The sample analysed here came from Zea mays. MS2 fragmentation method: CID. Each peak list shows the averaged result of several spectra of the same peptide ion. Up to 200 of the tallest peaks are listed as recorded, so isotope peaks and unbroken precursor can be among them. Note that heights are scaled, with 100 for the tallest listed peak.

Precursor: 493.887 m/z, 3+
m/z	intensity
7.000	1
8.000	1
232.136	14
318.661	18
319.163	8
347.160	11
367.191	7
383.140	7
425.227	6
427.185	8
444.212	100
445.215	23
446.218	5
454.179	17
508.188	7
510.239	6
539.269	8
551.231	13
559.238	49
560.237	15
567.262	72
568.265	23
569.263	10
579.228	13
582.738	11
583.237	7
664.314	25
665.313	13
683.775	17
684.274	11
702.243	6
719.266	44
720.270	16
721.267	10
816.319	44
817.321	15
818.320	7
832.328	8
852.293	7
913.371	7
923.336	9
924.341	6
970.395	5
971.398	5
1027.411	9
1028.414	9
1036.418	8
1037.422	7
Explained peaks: 232.136 y2; 347.160 y3; 383.140 internal MHGG; 427.185 y4-17; 444.212 y4; 445.215 y4 M+1; 446.218 y4 M+2; 510.239 b5; 539.269 a6; 559.238 y5; 560.237 y5 M+1; 567.262 b6; 568.265 b6 M+1; 569.263 b6 M+2; 582.738 y11(2+); 583.237 y11(2+) M+1; 664.314 b7; 665.313 b7 M+1; 683.775 y13(2+); 684.274 y13(2+) M+1; 702.243 y6-17; 719.266 y6; 720.270 y6 M+1; 721.267 y6 M+2; 816.319 y7; 817.321 y7 M+1; 818.320 y7 M+2; 913.371 y8; 970.395 y9; 971.398 y9 M+1; 1027.411 y10; 1028.414 y10 M+1; 1036.418 b10; 1037.422 b10 M+1
Assignment: IAMHGGPPC[Carbamidomethyl]DPDGR
Estimated probability: 99%
Close rivals: none
Mods: carbamidomethylation on C9; Molecular formula: C60H94N20O20S2; Monoisotopic mass: 1478.6395 Da; Stretches of unproven order: A2-M3, G13-R14